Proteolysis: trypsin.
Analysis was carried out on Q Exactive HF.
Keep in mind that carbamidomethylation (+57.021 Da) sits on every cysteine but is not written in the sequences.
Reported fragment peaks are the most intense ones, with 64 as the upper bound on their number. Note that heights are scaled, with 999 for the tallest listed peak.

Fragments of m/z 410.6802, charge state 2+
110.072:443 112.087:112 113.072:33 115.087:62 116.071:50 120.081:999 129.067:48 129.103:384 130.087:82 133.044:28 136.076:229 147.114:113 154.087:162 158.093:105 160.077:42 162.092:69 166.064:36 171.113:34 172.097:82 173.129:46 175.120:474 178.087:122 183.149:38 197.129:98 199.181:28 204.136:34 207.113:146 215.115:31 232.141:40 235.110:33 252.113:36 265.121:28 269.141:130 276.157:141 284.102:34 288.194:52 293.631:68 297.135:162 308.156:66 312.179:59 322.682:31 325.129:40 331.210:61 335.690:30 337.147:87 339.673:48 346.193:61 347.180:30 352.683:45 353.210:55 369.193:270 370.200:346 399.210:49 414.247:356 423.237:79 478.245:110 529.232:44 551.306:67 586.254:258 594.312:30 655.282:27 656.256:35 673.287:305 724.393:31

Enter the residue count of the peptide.
The peptide is 7 residues long.

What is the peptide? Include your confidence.
FSGGCHR
Confidence in the match: high
Alternative assignments: none in contention

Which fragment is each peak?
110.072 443 imm H
112.087 112 imm R-NH3
113.072 33 none
115.087 62 none
116.071 50 none
120.081 999 imm F
129.067 48 none
129.103 384 none
130.087 82 none
133.044 28 imm C(cam)
136.076 229 none
147.114 113 none
154.087 162 none
158.093 105 y1-NH3+
160.077 42 none
162.092 69 none
166.064 36 none
171.113 34 none
172.097 82 none
173.129 46 none
175.120 474 y1+
178.087 122 none
183.149 38 none
197.129 98 none
199.181 28 none
204.136 34 none
207.113 146 a2+
215.115 31 none
232.141 40 none
235.110 33 b2+
252.113 36 none
265.121 28 y4++
269.141 130 none
276.157 141 none
284.102 34 none
288.194 52 none
293.631 68 y5++
297.135 162 none
308.156 66 none
312.179 59 y2+
322.682 31 none
325.129 40 none
331.210 61 none
335.690 30 none
337.147 87 y6++
339.673 48 none
346.193 61 none
347.180 30 none
352.683 45 none
353.210 55 none
369.193 270 none
370.200 346 none
399.210 49 none
414.247 356 none
423.237 79 none
478.245 110 none
529.232 44 y4+
551.306 67 none
586.254 258 y5+
594.312 30 none
655.282 27 y6-H2O+
656.256 35 y6-NH3+
673.287 305 y6+
724.393 31 none